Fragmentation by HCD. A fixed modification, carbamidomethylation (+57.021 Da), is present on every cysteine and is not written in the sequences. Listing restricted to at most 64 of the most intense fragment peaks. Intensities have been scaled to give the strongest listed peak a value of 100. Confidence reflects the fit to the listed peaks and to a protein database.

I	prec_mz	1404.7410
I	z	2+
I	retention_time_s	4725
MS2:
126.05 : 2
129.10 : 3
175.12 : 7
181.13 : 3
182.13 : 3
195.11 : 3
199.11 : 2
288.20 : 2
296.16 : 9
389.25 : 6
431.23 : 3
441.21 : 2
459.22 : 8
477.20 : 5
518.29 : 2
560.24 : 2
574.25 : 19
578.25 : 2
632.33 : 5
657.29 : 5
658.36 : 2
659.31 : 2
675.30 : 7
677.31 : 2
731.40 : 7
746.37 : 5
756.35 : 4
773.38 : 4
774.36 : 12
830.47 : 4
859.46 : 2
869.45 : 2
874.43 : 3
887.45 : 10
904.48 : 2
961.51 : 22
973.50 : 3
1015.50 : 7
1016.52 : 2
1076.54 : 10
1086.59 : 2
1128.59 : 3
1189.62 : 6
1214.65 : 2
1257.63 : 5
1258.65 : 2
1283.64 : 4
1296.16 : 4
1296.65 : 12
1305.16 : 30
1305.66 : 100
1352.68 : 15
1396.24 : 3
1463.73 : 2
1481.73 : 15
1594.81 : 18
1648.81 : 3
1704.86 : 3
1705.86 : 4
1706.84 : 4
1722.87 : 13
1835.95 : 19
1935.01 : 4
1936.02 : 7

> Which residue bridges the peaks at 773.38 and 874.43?
Delta = 101.05; match: threonine (T) (residue mass 101.05).

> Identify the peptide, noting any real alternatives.
KAPPTYDTVLQLEYLDMVVNETLR
Chance of being right: 90%

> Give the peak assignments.
1305.16 y22^2+; 961.51 y8; 574.25 PPTYD internal; 1835.95 y15; 1594.81 y13; 1352.68 y11; 1481.73 y12; 1722.87 y14; 1296.65 y22-NH3^2+; 1076.54 y9; 296.16 PPT internal; 459.22 PPTY internal; 675.30 PPTYDT internal; 175.12 y1; 731.40 y6; 1936.02 y16 M+1; 1189.62 y10; 389.25 y3; 632.33 y5; 477.20 PTYD internal; 756.35 b7-NH3; 1705.86 y14-H2O M+1; 1296.16 y22-H2O^2+; 830.47 y7; 1935.01 y16; 773.38 b7; 182.13 b2-H2O; 973.50 b9; 874.43 b8; 1704.86 y14-H2O; 195.11 PP internal; 578.25 PTYDT internal; 677.31 PTYDTV internal; 518.29 y4; 288.20 y2; 1214.65 b11; 199.11 PT internal; 658.36 b6; 1463.73 y12-H2O

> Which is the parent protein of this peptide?
Cytochrome P450 3A7 (CYP3A7, P24462), residues 342 to 365.

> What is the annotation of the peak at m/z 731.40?
m/z 731.40 is assigned as y6, that is, the last 6 residues (VNETLR), charge 1+.

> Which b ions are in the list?
b6, b7, b8, b9 and b11.